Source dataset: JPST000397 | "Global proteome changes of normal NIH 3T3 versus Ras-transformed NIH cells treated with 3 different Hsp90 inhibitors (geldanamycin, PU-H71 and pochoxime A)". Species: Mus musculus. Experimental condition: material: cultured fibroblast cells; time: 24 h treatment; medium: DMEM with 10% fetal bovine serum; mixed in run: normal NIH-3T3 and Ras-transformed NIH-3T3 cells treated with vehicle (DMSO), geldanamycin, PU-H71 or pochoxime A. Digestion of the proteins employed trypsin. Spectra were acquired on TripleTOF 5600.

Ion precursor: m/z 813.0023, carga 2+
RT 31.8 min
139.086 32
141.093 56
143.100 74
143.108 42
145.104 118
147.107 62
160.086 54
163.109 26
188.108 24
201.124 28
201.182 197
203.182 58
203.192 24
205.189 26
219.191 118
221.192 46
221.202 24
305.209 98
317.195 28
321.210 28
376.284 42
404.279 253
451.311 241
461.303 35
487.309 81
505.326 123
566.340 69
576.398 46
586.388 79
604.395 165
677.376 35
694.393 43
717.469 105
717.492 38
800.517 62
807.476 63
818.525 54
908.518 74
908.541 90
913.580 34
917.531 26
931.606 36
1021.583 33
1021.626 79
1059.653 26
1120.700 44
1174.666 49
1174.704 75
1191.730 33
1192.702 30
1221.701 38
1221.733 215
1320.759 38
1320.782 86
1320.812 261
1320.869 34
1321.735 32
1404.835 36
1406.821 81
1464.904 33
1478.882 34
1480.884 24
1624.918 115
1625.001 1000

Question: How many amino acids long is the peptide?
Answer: Number of residues: 9.

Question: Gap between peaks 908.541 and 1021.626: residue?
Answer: It works out to 113.085, which fits leucine or isoleucine (L/I) (residue mass 113.084).

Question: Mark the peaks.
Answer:
451.31: y1 +K[+304.2054]
566.34: y2 +D
694.39: y3 +Q
807.48: y4 +L
908.54: y5 +T
1021.63: y6 +L
1120.70: y7 +V
1221.73: y8 +T
404.28: b1 +[+304.2054]-V
505.33: b2 +T
604.40: b3 +V
717.49: b4 +L
818.53: b5 +T
931.61: b6 +L
1059.65: b7 +Q
1174.70: b8 +D
677.38: y3-NH3
487.31: b2-H2O
586.39: b3-H2O
800.52: b5-H2O
376.28: a1
576.40: a3
1625.00: precursor
305.21: whole tag

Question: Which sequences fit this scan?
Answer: [+304.2054]-VTVLTLQDK[+304.2054] (prob. 0.99)

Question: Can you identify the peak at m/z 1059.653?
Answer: For m/z 1059.653, the assignment is b7: the first 7 residues (VTVLTLQ), charge 1+.

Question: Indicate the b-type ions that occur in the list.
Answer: b1, b2, b3, b4, b5, b6, b7 and b8.